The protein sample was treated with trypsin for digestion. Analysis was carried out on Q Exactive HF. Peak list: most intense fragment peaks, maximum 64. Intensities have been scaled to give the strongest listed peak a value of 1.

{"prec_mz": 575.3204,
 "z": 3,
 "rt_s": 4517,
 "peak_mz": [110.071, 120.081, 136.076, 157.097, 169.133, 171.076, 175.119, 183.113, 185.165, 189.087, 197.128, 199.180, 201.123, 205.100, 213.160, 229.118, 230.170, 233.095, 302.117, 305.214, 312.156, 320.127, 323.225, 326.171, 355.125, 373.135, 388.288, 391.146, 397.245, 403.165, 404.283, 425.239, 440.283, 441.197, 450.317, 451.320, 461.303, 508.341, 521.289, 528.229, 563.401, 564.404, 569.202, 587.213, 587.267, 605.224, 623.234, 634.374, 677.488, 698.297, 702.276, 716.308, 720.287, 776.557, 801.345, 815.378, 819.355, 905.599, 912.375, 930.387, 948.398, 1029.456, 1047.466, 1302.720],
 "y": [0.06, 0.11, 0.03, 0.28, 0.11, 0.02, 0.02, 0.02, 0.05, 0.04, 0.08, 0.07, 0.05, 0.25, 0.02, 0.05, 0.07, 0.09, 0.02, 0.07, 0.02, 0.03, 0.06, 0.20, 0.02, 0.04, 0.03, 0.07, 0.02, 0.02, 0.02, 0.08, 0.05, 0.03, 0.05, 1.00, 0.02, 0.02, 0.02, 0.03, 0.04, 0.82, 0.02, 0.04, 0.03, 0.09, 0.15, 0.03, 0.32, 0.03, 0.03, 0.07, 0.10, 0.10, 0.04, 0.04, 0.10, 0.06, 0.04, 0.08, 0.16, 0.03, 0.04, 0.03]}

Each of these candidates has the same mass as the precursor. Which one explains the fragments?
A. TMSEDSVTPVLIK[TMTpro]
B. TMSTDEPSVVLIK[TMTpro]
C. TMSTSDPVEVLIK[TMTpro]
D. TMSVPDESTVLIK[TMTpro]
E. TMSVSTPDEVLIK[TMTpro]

C. Matched b and y ions: 8 for A, 8 for B, 12 for C, 8 for D and 10 for E.

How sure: near certain, 99%
Peak annotations: y1+ 451.320, y2+ 564.404, y3+ 677.488, a2+ 205.100, internal PVE 326.171, b9+ 948.398, b6+ 623.234, internal PV-CO 169.133, b8+ 819.355, b7+ 720.287, y4+ 776.557, b6-H2O+ 605.224, b2+ 233.095, internal PVEV 425.239, b9-H2O+ 930.387, internal PV 197.128, intact tag 305.214, internal STSD 391.146, y5+ 905.599, internal VE-CO 201.123, internal VE 229.118, internal VL-CO 185.165, b8-H2O+ 801.345, internal ST 189.087, b10+ 1047.466, internal DPVE 441.197, b3+ 320.127, b10-H2O+ 1029.456, b7-H2O+ 702.276, b3-H2O+ 302.117, internal VL 213.160, internal ST-H2O 171.076, internal DPV 312.156, b4-H2O+ 403.165